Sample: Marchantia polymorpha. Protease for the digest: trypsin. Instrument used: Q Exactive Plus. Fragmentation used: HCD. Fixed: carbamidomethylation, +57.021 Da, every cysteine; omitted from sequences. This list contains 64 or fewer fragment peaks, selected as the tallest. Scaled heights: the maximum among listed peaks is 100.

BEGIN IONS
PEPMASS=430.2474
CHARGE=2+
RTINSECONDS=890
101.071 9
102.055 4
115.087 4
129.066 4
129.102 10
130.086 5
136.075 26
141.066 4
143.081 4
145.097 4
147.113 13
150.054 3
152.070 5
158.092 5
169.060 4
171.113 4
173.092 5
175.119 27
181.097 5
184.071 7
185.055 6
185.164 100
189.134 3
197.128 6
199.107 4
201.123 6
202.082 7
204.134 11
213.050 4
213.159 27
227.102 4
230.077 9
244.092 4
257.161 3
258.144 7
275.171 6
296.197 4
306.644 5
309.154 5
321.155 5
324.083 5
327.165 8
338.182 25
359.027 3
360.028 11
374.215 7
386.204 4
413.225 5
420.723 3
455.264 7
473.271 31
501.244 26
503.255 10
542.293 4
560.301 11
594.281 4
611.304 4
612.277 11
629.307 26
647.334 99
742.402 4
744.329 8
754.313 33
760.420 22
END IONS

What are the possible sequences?
VLSSPTQK
Certainty: 99%
Other contenders: -

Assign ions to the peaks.
147.113 y1, 275.171 y2, 473.271 y4, 560.301 y5, 647.334 y6, 760.420 y7, 213.159 b2, 129.102 y1-H2O, 130.086 y1-NH3, 257.161 y2-H2O, 258.144 y2-NH3, 455.264 y4-H2O, 542.293 y5-H2O, 742.402 y7-H2O, 185.164 a2, 171.113 internal PT-CO, 181.097 internal PT-H2O, 199.107 internal PT, 201.123 internal LS, 309.154 internal PTQ-H2O, 327.165 internal PTQ, 101.071 Imm-Q

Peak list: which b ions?
b2.

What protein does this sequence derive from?
PsbP C-terminal domain-containing protein (AXG93_698s1060, A0A176VFK9), residues 160 to 167.